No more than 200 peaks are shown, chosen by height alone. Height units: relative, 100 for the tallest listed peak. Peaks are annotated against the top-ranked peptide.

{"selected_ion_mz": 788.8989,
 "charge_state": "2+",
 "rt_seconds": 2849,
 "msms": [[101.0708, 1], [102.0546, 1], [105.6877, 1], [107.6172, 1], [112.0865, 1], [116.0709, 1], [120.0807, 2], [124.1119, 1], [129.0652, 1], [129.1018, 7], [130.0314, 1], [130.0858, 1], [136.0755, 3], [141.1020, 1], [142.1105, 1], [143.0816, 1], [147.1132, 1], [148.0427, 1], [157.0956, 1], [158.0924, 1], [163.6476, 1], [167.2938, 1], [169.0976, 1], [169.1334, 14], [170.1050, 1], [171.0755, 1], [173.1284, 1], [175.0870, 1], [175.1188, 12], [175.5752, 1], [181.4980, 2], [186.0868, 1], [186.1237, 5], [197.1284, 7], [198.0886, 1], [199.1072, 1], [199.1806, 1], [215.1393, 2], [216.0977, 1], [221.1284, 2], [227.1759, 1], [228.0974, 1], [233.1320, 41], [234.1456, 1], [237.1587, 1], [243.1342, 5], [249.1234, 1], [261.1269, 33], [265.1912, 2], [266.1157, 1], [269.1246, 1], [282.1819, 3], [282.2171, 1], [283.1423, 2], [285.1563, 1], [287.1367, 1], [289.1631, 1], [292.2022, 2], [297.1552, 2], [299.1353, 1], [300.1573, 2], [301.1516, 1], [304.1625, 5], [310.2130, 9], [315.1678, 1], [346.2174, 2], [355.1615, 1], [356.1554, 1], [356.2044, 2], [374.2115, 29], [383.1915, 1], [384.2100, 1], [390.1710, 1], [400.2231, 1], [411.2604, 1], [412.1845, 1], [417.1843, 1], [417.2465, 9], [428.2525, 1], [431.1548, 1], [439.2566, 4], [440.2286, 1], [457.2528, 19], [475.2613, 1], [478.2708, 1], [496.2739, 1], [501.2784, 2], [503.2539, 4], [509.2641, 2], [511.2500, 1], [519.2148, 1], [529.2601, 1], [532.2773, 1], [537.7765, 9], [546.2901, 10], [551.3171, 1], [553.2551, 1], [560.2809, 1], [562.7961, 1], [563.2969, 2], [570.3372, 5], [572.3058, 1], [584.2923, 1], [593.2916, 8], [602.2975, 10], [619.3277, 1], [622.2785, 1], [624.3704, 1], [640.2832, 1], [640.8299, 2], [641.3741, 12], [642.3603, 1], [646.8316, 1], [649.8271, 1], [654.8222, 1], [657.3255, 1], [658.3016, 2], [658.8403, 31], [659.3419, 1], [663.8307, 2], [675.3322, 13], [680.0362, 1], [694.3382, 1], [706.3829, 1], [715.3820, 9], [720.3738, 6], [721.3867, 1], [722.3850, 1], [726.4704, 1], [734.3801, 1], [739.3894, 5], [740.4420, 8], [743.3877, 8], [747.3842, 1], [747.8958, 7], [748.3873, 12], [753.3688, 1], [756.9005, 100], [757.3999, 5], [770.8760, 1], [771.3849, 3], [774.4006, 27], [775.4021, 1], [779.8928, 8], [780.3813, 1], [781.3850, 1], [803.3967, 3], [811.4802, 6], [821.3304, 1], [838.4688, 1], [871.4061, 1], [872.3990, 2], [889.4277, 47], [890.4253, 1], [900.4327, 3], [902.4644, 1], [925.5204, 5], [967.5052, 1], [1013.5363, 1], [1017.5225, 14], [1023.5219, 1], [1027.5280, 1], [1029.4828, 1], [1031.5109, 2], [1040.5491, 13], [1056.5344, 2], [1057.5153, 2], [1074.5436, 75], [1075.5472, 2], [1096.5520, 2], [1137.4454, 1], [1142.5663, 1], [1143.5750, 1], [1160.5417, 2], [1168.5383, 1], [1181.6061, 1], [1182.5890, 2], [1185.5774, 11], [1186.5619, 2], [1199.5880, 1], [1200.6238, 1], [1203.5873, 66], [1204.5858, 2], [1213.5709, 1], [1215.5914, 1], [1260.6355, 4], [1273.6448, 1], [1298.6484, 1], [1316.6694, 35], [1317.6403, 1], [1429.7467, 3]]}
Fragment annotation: 175.1188 y1, 304.1625 y2, 417.2465 y3, 546.2901 y4, 675.3322 y5, 774.4006 y6, 889.4277 y7, 1017.5225 y8, 509.2641 y8++, 1074.5436 y9, 537.7765 y9++, 1203.5873 y10, 602.2975 y10++, 1316.6694 y11, 658.8403 y11++, 1429.7467 y12, 715.3820 y12++, 261.1269 b2, 374.2115 b3, 503.2539 b4, 560.2809 b5, 803.3967 b7, 902.4644 b8, 1031.5109 b9, 1160.5417 b10, 1273.6448 b11, 158.0924 y1-NH3, 287.1367 y2-NH3, 400.2231 y3-NH3, 529.2601 y4-NH3, 657.3255 y5-H2O, 658.3016 y5-NH3, 872.3990 y7-NH3, 1056.5344 y9-H2O, 1057.5153 y9-NH3, 1185.5774 y10-H2O, 1186.5619 y10-NH3, 593.2916 y10-H2O++, 706.3829 y12-H2O++, 197.1284 b2-CH4SO, 310.2130 b3-CH4SO, 356.2044 b3-H2O, 439.2566 b4-CH4SO, 496.2739 b5-CH4SO, 624.3704 b6-CH4SO, 838.4688 b8-CH4SO, 967.5052 b9-CH4SO, 1096.5520 b10-CH4SO, 233.1320 a2, 346.2174 a3, 475.2613 a4, 532.2773 a5, 775.4021 a7, 756.9005 precursor-CH4SO++, 779.8928 precursor-H2O++, 780.3813 precursor-NH3++, 186.1237 int. GK, 199.1806 int. LL-CO, 215.1393 int. LE-CO, 227.1759 int. LL, 243.1342 int. LE, 297.1552 int. EGK-H2O, 300.1573 int. LEG, 301.1516 int. GKD, 315.1678 int. EGK, 428.2525 int. LEGK, 102.0546 immonium E, 112.0865 immonium R-NH3, 659.3419 y11++ isotope, 757.3999 precursor-CH4SO++ isotope, 890.4253 y7 isotope, 1075.5472 y9 isotope, 1204.5858 y10 isotope
Best candidate: M(ox)LLEGKDVEEIER
Confidence: 99%
Intensity explained: 74%; Bond coverage: 12 of 12; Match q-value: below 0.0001; Observed mass: 1575.783 Da; Residues the ladder does not order: none
Further peaks fit a co-eluting peptide: GASTGYDNAVALPAGGR [z=2] - 129.0652 b2, 216.0977 b3, 289.1631 y3, 457.2528 y5, 570.3372 y6, 641.3741 y7, 740.4420 y8, 811.4802 y9, 925.5204 y10, 1040.5491 y11, 1260.6355 y13

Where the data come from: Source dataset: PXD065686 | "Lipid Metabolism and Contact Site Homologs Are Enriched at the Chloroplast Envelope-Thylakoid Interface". Sampled organism(s): Lathyrus oleraceus. Pea chloroplasts were lysed, and membranes were separated on discontinuous then continuous sucrose gradients. Fractions were TCA-precipitated, gel-loaded and digested in-gel with trypsin. Peptides were run by nano-LC-MS/MS on a CSH C18 column with an Orbitrap Eclipse and searched with Mascot. The sample was digested using trypsin. The mass spectrometer used for acquisition was Orbitrap Eclipse.